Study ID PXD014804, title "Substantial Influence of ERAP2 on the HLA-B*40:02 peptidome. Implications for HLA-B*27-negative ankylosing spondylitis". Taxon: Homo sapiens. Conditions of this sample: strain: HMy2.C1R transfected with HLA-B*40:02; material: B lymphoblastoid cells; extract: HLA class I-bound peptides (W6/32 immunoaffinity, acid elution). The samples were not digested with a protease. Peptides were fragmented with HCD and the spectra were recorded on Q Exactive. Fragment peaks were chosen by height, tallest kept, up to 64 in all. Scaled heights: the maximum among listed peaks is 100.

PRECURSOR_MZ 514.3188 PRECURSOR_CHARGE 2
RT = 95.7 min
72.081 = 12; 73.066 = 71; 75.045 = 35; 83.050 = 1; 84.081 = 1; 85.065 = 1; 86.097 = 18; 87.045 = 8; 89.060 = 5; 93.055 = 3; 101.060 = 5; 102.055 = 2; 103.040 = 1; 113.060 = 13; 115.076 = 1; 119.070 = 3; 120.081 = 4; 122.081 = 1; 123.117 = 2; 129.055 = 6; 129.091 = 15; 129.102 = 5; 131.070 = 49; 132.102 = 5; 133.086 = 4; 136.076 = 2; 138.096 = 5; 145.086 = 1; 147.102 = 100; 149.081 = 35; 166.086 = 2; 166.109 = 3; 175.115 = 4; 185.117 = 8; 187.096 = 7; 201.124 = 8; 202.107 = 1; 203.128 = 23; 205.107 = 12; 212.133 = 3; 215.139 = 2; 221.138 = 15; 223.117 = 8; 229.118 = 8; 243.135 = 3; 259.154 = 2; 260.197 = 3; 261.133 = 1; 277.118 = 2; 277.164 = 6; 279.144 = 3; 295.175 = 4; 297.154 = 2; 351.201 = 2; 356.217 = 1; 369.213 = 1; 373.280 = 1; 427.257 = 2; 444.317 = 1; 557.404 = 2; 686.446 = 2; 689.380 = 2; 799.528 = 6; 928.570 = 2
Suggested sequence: VELELALKL
Confidence: strong, 90%
Modified residues: none; Precursor error: -9.2 ppm; Share of listed intensity explained: 13%; Bond coverage: 8 of 8; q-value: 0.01; Protein: Nuclear pore complex protein Nup88 (NUP88, Q99567); Residues: 369-377; Organism: Homo sapiens; Precursor neutral mass: 1026.623 Da
Explained peaks:
ion	m/z
immonium V	72.081
immonium K-NH3	84.081
immonium L/I	86.097
immonium E	102.055
y1+	132.102
a2+	201.124
b2+	229.118
y2+	260.197
y3+	373.280
y4+	444.317
y5+	557.404
y6+	686.446
y7+	799.528
y8+	928.570